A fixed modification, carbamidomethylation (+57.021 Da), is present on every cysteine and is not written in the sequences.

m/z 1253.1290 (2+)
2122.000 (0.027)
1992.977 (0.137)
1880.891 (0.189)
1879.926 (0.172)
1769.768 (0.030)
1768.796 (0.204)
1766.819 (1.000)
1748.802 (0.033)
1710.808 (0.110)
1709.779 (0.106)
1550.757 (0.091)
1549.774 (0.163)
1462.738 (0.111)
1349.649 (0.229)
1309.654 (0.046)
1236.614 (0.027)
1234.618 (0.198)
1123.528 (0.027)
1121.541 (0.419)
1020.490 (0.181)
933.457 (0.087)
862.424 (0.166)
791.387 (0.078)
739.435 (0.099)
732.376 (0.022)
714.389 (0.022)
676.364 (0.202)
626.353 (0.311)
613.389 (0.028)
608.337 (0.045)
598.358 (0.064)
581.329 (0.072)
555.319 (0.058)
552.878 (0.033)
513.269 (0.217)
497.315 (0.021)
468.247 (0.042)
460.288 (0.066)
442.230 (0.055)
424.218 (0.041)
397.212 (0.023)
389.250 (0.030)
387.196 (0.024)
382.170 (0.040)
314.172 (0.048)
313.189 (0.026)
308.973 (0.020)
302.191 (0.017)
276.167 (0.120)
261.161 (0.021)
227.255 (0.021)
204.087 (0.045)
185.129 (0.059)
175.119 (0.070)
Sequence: ALEAGALLGCSIDITSAADSEAITR (99%)
Modifications: only the fixed ones
Formula: C104H177N29O40S
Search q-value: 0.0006
Organism: Danio rerio
Order not fixed by the main ion series: A1-L2, A4-G5, S20-E21
Fragment annotation:
- y17, 1766.819
- y11, 1121.541
- b7, 626.353
- y13, 1349.649
- b6, 513.269
- y6, 676.364
- y12, 1234.618
- y10, 1020.490
- y18, 1879.926
- y8, 862.424
- y15, 1549.774
- y19, 1992.977
- y2, 276.167
- y14, 1462.738
- y16, 1709.779
- b8, 739.435
- y9, 933.457
- y7, 791.387
- y1, 175.119
- y4, 460.288
- a7, 598.358
- b2, 185.129
- b5, 442.230
- b3, 314.172
- b7-H2O, 608.337
- b5-H2O, 424.218
- y17-H2O, 1748.802
- y3, 389.250
- int(AGAL), 313.189

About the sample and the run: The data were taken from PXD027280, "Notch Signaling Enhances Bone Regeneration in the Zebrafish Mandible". This one is from Danio rerio. The sample: material: regenerating mandible tissue. Protease: trypsin. Acquisition instrument: Q Exactive HF. Fragment m/z values are singly charged equivalents where a charge could be assigned, and as recorded otherwise.